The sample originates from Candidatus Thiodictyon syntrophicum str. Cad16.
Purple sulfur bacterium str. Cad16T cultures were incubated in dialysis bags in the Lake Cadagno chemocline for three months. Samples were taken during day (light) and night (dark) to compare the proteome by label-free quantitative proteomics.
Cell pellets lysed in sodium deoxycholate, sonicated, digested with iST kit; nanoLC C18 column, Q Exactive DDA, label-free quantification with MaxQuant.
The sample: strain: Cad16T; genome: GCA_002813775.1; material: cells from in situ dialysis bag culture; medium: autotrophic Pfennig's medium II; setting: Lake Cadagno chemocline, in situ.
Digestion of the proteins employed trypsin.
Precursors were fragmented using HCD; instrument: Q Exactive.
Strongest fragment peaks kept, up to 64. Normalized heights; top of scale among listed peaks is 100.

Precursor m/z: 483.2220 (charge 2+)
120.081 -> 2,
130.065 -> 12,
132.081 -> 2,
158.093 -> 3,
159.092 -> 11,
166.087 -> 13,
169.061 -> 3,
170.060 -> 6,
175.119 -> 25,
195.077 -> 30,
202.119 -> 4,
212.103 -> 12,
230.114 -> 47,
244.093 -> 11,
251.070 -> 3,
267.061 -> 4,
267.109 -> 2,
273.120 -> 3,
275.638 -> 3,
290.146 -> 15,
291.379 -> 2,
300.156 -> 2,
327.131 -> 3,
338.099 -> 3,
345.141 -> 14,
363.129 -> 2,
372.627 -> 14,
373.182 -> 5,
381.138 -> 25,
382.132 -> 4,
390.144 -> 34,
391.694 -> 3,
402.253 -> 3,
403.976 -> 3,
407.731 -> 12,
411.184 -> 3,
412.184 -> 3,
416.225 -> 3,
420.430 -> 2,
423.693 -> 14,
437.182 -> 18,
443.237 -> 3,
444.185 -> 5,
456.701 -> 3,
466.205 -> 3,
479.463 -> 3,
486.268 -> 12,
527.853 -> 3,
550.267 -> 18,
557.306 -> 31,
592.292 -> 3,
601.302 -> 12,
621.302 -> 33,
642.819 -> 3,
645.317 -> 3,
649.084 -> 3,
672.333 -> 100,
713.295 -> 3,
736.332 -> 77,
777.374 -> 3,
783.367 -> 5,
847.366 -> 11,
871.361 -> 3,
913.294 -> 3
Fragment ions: {"y1-NH3": 158.093, "y1": 175.119, "a2": 202.119, "b2-H2O": 212.103, "b2": 230.114, "QD internal": 244.093, "y2-NH3": 273.120, "y4^2": 275.638, "y2": 290.146, "DAL internal": 300.156, "b3-H2O": 327.131, "b3": 345.141, "y3-CH4SO": 373.182, "y7-H2O^2": 423.693, "y3": 437.182, "y4-CH4SO": 486.268, "y4": 550.267, "y5-CH4SO": 557.306, "y5": 621.302, "y6-CH4SO": 672.333, "y6": 736.332, "y7-NH3": 847.366}
Leading candidate: TQDALM[Oxidation]DR - 0.99
Mods: oxidation on M6; Formula: C37H64N12O16S; Monoisotopic mass: 964.4284 Da; Precursor error: +1.1 ppm; Matched intensity: 64%; Observed mass: 964.429 Da; Residues whose order the peaks leave open: T1-Q2